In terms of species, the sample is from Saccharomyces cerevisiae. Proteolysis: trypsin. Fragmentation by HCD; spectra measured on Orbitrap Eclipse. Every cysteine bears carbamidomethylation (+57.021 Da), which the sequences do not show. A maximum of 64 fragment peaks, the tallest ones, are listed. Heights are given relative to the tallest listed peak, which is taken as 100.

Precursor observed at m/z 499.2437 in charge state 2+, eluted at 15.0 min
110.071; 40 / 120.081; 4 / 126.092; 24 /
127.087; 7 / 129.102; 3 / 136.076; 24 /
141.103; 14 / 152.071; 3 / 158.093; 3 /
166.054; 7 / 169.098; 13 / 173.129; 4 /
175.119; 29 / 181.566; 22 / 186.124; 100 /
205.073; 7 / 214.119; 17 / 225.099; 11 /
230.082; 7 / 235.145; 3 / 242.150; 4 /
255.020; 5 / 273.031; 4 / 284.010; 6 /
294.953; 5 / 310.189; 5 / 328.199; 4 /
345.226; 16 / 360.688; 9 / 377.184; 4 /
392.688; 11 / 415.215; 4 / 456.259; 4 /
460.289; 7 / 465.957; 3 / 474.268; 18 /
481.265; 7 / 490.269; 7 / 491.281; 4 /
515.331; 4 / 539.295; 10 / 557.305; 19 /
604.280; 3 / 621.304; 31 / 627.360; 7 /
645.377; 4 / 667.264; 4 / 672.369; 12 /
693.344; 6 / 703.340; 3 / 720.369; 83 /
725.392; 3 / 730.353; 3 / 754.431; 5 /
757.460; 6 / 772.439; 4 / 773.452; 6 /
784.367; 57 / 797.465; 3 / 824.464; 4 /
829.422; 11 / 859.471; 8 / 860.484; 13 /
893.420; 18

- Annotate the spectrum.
  Imm-K(ac)-17 at 126.092; Imm-Y at 136.076; y1-17 at 158.093; y1 at 175.119; a2 at 186.124; b2 at 214.119; y2-17 at 328.199; y2 at 345.226; y5-64(2+) at 360.688; b3 at 377.184; y5(2+) at 392.688; y3-18 at 456.259; y3 at 474.268; y4-64 at 557.305; y4-17 at 604.280; y4 at 621.304; y5-64 at 720.369; y5 at 784.367

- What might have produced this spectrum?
  NVYM[+15.9949]EK[+42.0106]R
Estimated confidence: very strong

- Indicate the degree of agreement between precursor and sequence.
  Theoretical m/z = 499.2422, thus error = +3.0 ppm.